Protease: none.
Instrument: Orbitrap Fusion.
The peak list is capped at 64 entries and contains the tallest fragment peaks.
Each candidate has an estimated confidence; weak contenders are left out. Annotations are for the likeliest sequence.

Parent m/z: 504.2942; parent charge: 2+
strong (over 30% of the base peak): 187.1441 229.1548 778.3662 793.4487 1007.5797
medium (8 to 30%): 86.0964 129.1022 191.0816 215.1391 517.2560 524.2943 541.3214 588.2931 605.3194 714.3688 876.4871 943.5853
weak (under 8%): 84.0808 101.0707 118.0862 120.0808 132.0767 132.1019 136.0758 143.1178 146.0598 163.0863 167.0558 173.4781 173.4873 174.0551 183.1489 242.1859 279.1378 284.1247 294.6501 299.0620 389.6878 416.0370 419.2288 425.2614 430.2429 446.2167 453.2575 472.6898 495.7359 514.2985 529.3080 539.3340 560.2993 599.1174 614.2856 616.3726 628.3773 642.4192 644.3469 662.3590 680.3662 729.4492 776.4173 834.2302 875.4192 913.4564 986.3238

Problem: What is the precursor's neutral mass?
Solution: (m/z − 1.00728) × 2 = 1006.574 Da.

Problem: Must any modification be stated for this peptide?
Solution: Yes, oxidation on M8.

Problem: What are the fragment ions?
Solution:
| m/z | ion |
|---|---|
| 132.10 | y1+ |
| 279.14 | y2+ |
| 680.37 | y6+ |
| 793.45 | y7+ |
| 215.14 | b2+ |
| 642.42 | b6+ |
| 729.45 | b7+ |
| 876.49 | b8+ |
| 662.36 | y6-H2O+ |
| 776.42 | y7-NH3+ |
| 187.14 | a2+ |
| 1007.58 | parent+ |
| 84.08 | imm(K-NH3) |
| 86.10 | imm(L/I) |

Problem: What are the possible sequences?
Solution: TLLKVSSM[Oxidation]L
Posterior probability: 99%

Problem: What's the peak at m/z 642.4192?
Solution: The peak at m/z 642.4192 is the ion b6+, which here means the first 6 residues (TLLKVS), charge 1+.

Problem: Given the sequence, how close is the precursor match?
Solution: The theoretical m/z is 504.2939, which gives an error of +0.6 ppm.

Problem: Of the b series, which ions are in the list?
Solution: b2, b6, b7 and b8.